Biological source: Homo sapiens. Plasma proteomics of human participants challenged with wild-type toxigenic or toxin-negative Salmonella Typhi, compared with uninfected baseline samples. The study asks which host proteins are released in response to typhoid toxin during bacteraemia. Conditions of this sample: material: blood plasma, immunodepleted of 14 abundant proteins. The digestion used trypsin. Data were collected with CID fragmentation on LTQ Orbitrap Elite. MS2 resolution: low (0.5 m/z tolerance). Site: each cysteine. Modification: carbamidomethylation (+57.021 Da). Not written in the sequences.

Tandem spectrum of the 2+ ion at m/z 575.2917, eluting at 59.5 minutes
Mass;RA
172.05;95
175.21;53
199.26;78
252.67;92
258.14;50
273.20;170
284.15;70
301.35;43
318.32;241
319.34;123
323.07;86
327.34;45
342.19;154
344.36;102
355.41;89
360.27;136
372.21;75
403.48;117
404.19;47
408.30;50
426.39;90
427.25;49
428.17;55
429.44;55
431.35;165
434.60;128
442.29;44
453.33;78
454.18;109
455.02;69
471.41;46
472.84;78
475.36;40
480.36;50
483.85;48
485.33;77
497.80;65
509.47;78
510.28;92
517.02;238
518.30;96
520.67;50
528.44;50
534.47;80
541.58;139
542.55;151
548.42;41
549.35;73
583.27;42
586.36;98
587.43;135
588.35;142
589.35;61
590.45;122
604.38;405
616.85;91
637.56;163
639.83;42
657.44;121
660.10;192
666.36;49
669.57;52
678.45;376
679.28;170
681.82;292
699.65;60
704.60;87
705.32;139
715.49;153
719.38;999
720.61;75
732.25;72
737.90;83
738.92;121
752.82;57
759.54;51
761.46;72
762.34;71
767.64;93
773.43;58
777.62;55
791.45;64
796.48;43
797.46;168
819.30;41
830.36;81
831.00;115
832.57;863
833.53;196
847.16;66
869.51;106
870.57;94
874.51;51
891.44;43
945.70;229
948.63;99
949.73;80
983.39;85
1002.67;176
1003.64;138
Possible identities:
1. FGLLDEDGK[+27.9949]K - fairly high, 85%
Calculated mass: 1148.5714 Da
Mass error: -2.2 ppm
Matched intensity: 34%
Bonds covered: 6 of 9
Measured neutral mass: 1148.569 Da
Stretches of unproven order: D7-K10
Marked peaks:
318.32,b(3)
360.27,y(3) or y(6) 2+
403.48,a(4)
431.35,b(4)
475.36,y(4)
528.44,b(5)-H2O
586.36,y(5)-H2O
587.43,y(5)-NH3
604.38,y(5)
657.44,b(6)-H2O
719.38,y(6)
832.57,y(7)
833.53,y(7) isotope
945.70,y(8)
1002.67,y(9)